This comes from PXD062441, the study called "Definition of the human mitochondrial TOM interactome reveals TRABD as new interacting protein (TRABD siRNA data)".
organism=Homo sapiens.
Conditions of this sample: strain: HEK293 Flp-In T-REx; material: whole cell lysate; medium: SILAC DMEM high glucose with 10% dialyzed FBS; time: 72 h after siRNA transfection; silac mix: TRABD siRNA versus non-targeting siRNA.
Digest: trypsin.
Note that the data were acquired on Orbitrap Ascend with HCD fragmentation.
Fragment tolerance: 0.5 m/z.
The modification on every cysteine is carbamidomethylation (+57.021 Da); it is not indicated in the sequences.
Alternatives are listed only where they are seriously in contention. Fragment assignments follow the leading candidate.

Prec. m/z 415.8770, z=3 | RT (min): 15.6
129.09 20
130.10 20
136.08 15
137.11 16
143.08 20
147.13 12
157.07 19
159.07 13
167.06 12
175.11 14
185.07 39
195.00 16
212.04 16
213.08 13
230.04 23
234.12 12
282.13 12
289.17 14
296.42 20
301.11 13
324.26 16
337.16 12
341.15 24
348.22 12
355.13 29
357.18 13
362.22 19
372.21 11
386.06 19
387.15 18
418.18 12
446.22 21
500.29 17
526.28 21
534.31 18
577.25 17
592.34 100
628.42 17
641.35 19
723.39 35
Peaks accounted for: 341.15 y2 +WK(+8.01) | 526.28 y4 +GQ | 641.35 y5 +D | 357.18 y6(2+) +A | 234.12 b2 +K(+8.01)P | 348.22 b3 +N | 534.31 b5 +EG | 137.11 y1-H2O | 159.07 immonium W
First choice: K(+8.01)PNEGADGQWK(+8.01) (0.99)
Elemental formula: C41[13C]12H80N12[15N]4O18
Theoretical neutral mass: 1244.6120 Da
Mass error: -2.3 ppm
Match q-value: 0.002